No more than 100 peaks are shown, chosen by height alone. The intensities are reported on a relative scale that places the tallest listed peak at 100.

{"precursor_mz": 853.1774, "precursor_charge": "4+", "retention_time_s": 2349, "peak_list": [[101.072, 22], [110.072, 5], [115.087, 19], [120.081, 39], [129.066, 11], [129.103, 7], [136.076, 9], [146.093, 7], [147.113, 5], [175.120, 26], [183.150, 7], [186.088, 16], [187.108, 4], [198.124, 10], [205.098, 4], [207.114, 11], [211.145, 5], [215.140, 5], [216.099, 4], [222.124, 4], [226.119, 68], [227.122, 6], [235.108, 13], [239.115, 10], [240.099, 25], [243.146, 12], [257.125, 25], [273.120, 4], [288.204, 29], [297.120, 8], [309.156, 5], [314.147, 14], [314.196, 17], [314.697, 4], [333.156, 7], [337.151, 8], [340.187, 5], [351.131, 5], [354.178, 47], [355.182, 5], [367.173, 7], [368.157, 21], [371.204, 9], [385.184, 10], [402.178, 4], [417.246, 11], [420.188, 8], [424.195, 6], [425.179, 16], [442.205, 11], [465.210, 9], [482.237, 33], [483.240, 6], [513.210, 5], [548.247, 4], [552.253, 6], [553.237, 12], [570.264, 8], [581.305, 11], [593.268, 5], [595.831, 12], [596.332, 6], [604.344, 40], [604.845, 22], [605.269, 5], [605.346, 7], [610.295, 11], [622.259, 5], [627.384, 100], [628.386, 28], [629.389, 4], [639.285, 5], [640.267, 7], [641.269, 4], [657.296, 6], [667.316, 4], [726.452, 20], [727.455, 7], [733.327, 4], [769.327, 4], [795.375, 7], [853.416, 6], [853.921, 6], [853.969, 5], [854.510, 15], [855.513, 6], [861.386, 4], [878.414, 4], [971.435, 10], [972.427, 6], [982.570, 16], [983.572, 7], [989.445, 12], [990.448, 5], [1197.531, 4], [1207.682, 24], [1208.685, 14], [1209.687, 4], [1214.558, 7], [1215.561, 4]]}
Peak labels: 175.120 is y1, 288.204 is y2, 417.246 is y3, 627.384 is y5, 314.196 is y5^2, 726.452 is y6, 982.570 is y8, 1207.682 is y10, 604.344 is y10^2, 257.125 is b2, 385.184 is b3, 442.205 is b4, 570.264 is b5, 657.296 is b6, 861.386 is b8, 989.445 is b9, 1214.558 is b11, 595.831 is y10-NH3^2, 239.115 is b2-H2O, 240.099 is b2-NH3, 367.173 is b3-H2O, 368.157 is b3-NH3, 424.195 is b4-H2O, 425.179 is b4-NH3, 552.253 is b5-H2O, 553.237 is b5-NH3, 639.285 is b6-H2O, 640.267 is b6-NH3, 971.435 is b9-H2O, 1197.531 is b11-NH3, 101.072 is a1, 183.150 is int PI-CO, 186.088 is int QG, 198.124 is int QP-CO, 205.098 is int FG, 207.114 is int SF-CO, 211.145 is int PI, 216.099 is int QS, 226.119 is int QP, 235.108 is int SF, 273.120 is int GQS, 314.147 is int QQG, 333.156 is int FGQ, 340.187 is int PIE, 354.178 is int QPQ, 420.188 is int GQSF, 482.237 is int QPQQ, 581.305 is int PQQQV, 610.295 is int PQQQQ, 667.316 is int PQQQQG, 120.081 is imm F, 227.122 is int QP isotope, 314.697 is y5^2 isotope, 355.182 is int QPQ isotope, 483.240 is int QPQQ isotope, 596.332 is y10-NH3^2 isotope, 604.845 is y10^2 isotope, 605.346 is y10^2 2nd isotope, 628.386 is y5 isotope, 629.389 is y5 2nd isotope, 641.269 is b6-NH3 isotope, 727.455 is y6 isotope, 983.572 is y8 isotope, 990.448 is b9 isotope, 1208.685 is y10 isotope, 1209.687 is y10 2nd isotope, 1215.561 is b11 isotope
Putative peptide: QQQGQSFGQPQQQQGQSFGQPQQQVPIEIR
Match confidence: confident
Next best: none
Error: +7.2 ppm
Measured neutral mass: 3408.680 Da
Stretches of unproven order: F7-G8, P10-Q11, Q12-Q20, P21-Q22, P26-I27

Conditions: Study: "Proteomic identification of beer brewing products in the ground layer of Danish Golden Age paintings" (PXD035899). Conditions of this sample: material: painting ground layer (canvas). Cleaved with trypsin. Fragmentation: HCD; instrument: Q Exactive HF.